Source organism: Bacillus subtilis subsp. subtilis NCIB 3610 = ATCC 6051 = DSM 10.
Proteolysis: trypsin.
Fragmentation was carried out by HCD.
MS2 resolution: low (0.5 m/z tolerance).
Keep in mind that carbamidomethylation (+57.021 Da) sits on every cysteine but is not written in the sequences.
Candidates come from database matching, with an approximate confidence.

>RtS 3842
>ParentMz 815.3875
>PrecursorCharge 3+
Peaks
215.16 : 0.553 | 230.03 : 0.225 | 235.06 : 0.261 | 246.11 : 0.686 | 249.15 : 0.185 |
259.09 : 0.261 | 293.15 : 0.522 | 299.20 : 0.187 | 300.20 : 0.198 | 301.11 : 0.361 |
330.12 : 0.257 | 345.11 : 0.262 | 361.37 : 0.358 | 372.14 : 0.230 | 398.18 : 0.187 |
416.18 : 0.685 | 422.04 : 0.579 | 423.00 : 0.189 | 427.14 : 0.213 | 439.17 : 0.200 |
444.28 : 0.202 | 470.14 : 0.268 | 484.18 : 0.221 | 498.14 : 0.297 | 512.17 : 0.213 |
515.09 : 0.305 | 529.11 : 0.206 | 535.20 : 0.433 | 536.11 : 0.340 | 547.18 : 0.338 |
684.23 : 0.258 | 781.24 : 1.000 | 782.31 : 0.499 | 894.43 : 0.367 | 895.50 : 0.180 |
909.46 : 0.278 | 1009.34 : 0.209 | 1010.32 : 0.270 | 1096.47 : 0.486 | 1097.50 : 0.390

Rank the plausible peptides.
* VDDNALYEEIWSDLPHWDVK: 99%

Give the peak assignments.
ion	m/z
y6	781.24
y2	246.11
b2	215.16
y6 iso1	782.31
y9	1096.47
y9 iso1	1097.50
y7	894.43
y3	361.37
y4	547.18
b5	515.09
b5-17	498.14
y5	684.23
b3	330.12
b4-17	427.14
y8	1009.34
y4-18	529.11
b4	444.28
y7 iso1	895.50

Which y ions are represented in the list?
y2, y3, y4, y5, y6, y7, y8 and y9.

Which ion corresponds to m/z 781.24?
Peak at m/z 781.24, assigned y6: the last 6 residues (PHWDVK), charge 1+.

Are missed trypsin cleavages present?
No missed sites.